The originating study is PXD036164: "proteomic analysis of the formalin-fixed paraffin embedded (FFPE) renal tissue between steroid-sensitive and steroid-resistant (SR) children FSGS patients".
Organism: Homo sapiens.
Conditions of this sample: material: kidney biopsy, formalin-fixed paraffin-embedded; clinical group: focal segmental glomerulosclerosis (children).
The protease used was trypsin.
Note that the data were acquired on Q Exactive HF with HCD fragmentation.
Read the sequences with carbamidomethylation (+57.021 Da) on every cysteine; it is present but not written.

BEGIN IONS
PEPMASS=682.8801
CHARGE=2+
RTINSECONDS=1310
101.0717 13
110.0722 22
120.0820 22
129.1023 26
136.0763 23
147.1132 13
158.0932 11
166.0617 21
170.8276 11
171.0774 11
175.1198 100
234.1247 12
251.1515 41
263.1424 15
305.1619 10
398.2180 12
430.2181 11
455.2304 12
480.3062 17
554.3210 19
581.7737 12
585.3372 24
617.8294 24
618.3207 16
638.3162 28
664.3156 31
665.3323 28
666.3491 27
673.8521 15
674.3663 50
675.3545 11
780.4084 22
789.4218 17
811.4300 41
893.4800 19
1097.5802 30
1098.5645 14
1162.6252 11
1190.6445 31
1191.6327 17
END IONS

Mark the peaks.
110.0722 is imm. H | 120.0820 is imm. F | 158.0932 is y1-NH3 | 175.1198 is y1 | 251.1515 is b2 | 398.2180 is b3 | 455.2304 is y4-NH3 | 554.3210 is b4 | 585.3372 is y5 | 617.8294 is y10-NH3^2 | 674.3663 is parent-NH3^2 | 780.4084 is b6 | 811.4300 is y7 | 1097.5802 is y9-NH3 | 1190.6445 is b10

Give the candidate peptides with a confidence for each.
IHFRPELPAER
Reliability: 0.99

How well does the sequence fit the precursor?
Compared with the calculated m/z (682.8753), the error amounts to +7.0 ppm.

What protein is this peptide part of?
Amine oxidase [flavin-containing] A (MAOA, P21397), residues 281 to 291.